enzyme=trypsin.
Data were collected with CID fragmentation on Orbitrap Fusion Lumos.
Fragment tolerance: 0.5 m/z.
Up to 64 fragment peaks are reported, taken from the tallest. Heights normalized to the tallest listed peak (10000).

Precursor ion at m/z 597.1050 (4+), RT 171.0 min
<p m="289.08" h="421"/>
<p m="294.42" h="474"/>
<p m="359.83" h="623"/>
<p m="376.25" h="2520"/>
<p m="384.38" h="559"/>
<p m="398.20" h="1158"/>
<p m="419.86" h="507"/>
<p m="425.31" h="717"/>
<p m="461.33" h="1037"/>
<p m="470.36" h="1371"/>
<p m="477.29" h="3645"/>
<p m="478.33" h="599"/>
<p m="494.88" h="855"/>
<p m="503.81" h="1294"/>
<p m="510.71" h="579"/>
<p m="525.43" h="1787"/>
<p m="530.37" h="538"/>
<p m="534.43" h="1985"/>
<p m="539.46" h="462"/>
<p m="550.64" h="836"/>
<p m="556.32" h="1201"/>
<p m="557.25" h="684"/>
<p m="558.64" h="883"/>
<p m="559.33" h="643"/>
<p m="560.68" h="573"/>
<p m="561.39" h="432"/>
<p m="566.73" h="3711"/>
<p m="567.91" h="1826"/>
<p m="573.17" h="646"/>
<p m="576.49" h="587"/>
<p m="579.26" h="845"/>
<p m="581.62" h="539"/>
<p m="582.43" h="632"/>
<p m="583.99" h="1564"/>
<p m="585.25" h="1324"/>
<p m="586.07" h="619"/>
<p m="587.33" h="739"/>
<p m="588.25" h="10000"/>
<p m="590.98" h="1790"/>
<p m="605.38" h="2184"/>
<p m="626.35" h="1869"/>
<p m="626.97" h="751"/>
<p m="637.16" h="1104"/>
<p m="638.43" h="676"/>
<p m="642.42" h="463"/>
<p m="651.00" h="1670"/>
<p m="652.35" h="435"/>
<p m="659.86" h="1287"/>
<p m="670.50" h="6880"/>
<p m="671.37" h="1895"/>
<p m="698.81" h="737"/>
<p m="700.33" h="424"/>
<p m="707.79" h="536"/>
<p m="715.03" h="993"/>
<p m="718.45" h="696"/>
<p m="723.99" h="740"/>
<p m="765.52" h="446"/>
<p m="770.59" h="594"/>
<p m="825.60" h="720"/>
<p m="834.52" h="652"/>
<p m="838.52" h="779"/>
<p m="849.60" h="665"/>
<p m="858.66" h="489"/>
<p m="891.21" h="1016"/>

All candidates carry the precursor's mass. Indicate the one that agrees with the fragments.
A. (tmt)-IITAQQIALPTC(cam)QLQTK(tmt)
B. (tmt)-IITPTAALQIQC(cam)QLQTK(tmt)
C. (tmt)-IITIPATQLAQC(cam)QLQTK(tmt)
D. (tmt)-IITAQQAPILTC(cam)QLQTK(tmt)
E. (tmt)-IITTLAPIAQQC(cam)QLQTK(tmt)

Final answer: C, (tmt)-IITIPATQLAQC(cam)QLQTK(tmt). For the b and y ions, the match counts are 8 for A, 8 for B, 13 for C, 7 for D and 9 for E.

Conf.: secure
Fragment matches:
m/z 588.25: y3-NH3
m/z 670.50: b4
m/z 477.29: y2
m/z 376.25: y1
m/z 605.38: y3
m/z 534.43: b8++
m/z 671.37: b4 M+1
m/z 626.35: b10++
m/z 590.98: b9++
m/z 525.43: b8-H2O++
m/z 651.00: y9-H2O++
m/z 503.81: y6++
m/z 659.86: y9++
m/z 891.21: b14++
m/z 715.03: y10-H2O++
m/z 838.52: b6
m/z 723.99: y10++
m/z 587.33: y3-H2O
m/z 718.45: y4
m/z 478.33: y2 M+1
m/z 858.66: y13++